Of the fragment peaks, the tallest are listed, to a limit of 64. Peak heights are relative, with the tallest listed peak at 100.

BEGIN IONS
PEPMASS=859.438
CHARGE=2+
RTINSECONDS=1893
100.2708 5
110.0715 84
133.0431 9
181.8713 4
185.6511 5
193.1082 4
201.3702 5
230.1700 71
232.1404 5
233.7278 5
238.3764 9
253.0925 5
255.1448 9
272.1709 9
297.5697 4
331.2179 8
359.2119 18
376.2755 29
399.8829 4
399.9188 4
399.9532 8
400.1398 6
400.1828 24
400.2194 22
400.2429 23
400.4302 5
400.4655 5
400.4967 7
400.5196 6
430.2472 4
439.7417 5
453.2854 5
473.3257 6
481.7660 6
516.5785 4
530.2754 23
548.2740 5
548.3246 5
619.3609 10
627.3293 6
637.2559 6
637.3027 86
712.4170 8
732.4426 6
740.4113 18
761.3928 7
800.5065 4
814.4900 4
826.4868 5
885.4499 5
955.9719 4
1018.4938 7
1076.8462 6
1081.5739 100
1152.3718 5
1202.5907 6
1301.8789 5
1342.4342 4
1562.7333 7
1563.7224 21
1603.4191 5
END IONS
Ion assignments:
1081.5739  y10
637.3027  b3
230.1700  whole tag
359.2119  b1
272.1709  y2
255.1448  y2-NH3
331.2179  a1
1018.4938  b7
885.4499  y8
Best match: (+229.16)-EYDPVGQTVNNPR
Confidence: 0.90
Modifications: a TMT 6/10/11-plex tag on the N-terminus
Molecular formula: C71[13C]4H117N20[15N]O25
Theoretical neutral mass: 1716.8634 Da
Protein match: Exportin-2 (Cse1l, A0ABK0L107)
Taxon: Rattus norvegicus
Measured neutral mass: 1716.861 Da
Order taken from the database: Y2-D3, P4-V5, G6-Q7, T8-N11, P12-R13

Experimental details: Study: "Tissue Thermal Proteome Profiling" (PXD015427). Material from Rattus norvegicus was analysed. Enzyme: trypsin. Precursors were fragmented using HCD; instrument: Q Exactive.